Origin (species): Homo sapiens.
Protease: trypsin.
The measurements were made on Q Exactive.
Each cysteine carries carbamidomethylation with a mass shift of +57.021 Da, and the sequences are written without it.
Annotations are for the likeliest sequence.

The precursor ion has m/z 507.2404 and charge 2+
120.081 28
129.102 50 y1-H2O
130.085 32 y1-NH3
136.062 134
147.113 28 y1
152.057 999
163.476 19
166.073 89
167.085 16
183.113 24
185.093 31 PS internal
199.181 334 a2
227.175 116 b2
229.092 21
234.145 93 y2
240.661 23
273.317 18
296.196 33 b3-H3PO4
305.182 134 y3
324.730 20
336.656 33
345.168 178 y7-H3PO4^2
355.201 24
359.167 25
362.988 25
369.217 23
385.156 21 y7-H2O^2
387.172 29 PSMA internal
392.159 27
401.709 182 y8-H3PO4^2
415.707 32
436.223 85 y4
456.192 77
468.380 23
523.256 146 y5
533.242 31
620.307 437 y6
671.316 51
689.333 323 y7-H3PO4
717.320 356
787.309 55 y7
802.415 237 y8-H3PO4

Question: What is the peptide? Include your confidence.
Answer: ILS(ph)PSMASK
Certainty: near certain

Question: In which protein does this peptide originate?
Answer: Transforming acidic coiled-coil-containing protein 3 (TACC3, Q9Y6A5), residues 69 to 77.

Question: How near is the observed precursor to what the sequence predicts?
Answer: That is an error of -0.2 ppm, since the calculated m/z is 507.2405.